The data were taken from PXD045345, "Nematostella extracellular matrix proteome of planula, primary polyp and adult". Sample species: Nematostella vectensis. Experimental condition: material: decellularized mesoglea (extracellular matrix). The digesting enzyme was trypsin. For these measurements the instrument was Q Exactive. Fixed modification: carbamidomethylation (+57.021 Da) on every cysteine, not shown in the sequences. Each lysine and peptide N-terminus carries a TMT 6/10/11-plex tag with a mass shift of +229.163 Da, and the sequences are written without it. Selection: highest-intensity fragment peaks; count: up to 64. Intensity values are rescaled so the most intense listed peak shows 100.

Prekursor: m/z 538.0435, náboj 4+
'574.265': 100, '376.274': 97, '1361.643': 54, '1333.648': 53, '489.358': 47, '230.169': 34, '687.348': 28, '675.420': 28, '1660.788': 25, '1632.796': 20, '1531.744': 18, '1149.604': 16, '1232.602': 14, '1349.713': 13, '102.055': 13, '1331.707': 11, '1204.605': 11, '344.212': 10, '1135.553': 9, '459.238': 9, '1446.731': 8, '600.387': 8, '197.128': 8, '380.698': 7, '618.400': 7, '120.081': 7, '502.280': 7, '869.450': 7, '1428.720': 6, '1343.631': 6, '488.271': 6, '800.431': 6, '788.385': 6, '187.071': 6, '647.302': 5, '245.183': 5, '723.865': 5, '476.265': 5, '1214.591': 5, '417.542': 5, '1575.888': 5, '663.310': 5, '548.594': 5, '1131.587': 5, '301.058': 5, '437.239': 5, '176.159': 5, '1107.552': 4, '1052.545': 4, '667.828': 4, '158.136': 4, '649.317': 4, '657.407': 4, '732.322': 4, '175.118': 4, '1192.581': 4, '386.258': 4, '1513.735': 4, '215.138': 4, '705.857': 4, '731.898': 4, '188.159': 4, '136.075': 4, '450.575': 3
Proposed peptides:
1. DNDLISLPPEIGELK plus a potassium ion in place of a proton (+37.956 Da), site not determined (strong)
Protein match: Disease resistance R13L4/SHOC-2-like LRR domain-containing protein (NEMVEDRAFT_v1g173264, A7SQP8)
Protein positions: 166-180
Organism: Nematostella vectensis
Measured neutral mass: 2148.145 Da
Annotation: 574.265 b3; 376.274 y1; 1361.643 b10; 1333.648 a10; 489.358 y2; 230.169 whole tag; 687.348 b4; 675.420 y4; 1660.788 b13; 1632.796 a13; 1531.744 b12; 1149.604 y8; 1349.713 y10; 102.055 immonium E; 1331.707 y10-H2O; 459.238 b2; 600.387 y3-H2O; 618.400 y3; 869.450 b6-H2O; 1343.631 b10-H2O; 800.431 b5; 187.071 GE internal; 245.183 y2++; 1575.888 y12; 1131.587 y8-H2O; 1052.545 y7; 657.407 y4-H2O; 1513.735 b12-H2O; 731.898 y11++